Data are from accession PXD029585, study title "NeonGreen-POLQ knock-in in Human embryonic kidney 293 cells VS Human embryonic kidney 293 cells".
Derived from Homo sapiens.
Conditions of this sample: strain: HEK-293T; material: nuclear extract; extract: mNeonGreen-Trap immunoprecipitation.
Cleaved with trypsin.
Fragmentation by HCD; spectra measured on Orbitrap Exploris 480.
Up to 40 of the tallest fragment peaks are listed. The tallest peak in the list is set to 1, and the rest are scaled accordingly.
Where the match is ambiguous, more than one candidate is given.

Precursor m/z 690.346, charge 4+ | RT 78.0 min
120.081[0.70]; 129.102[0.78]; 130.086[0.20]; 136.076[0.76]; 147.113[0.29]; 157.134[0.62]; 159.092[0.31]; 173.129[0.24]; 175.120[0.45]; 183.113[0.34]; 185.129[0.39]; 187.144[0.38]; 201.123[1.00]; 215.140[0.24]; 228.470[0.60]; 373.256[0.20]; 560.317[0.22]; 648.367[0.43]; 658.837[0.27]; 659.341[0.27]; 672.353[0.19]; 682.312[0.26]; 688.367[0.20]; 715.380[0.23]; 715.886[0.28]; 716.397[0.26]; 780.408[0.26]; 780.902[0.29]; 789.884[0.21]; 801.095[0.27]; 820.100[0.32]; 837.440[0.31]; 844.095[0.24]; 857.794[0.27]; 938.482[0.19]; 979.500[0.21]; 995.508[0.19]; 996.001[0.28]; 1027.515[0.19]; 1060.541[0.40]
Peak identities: y1+ +K at 147.113 | y6+ at 648.367 | y9+ +ECV at 979.500 | y18++ at 1027.515 | y22+++ at 844.095 | y1-H2O+ at 129.102 | y1-NH3+ at 130.086 | a2+ at 201.123
Matches: {"EVPEHITEEELKTLMECVSNTAKK": "60%"}
Precursor neutral mass: 2757.355 Da